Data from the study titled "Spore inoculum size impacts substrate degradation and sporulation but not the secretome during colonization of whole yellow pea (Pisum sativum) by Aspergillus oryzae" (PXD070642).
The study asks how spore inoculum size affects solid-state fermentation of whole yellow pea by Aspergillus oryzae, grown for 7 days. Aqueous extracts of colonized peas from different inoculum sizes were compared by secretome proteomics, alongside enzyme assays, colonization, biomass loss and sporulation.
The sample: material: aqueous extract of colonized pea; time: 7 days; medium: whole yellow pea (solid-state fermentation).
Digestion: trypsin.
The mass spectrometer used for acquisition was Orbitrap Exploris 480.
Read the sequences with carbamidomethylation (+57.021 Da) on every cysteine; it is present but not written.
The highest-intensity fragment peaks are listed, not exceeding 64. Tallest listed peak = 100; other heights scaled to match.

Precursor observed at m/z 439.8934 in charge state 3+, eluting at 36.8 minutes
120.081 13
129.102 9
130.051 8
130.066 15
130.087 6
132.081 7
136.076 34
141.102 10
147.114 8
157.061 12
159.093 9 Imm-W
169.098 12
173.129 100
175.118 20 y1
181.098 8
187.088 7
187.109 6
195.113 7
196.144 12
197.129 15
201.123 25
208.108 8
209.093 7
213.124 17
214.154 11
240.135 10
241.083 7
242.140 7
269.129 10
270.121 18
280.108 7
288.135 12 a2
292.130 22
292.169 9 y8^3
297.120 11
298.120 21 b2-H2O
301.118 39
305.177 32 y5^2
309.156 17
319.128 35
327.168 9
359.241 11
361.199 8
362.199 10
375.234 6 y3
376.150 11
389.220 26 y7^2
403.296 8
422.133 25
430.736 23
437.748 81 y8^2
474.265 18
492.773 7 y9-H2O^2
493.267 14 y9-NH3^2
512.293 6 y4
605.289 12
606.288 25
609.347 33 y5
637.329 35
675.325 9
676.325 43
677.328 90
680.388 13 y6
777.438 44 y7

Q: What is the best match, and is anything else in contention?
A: EWQPPAPHVTR, 0.99